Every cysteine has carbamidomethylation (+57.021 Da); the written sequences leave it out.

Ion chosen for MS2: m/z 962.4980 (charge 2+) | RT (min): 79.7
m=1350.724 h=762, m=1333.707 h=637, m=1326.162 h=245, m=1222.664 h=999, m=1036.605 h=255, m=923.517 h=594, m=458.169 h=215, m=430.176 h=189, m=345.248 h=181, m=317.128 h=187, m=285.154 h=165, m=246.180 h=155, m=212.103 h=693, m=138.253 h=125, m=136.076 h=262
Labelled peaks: 136.076 is Y immonium, 212.103 is b3-18, 246.180 is y2, 285.154 is int. VQG, 317.128 is int. AMN, 345.248 is y3, 458.169 is b5-17, 923.517 is y9, 1036.605 is y10, 1222.664 is y12, 1333.707 is y13-17, 1350.724 is y13
Peptide call: ASAMNVQGELSAYASVVVK [0.90]
Mods: none
Chemical formula: C83H138N22O28S
Precursor mass error: +2.2 ppm
Share of listed intensity explained: 90%
Backbone bonds with an ion: 6 of 18
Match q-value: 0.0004
Source protein: Myomesin-1 (Myom1, Q62234)
Protein positions: 333-351
Measured neutral mass: 1922.981 Da
Order not shown by the fragments: A1-V6, G8-E9, S11-V16, V18-K19

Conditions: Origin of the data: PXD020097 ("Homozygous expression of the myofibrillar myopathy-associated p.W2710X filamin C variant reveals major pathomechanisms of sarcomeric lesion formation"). Biological source: Mus musculus. Recorded for this sample: material: soleus muscle fiber sarcoplasm, laser-microdissected; extract: tryptic digest. Digestion of the proteins employed trypsin. MS instrument: Q Exactive.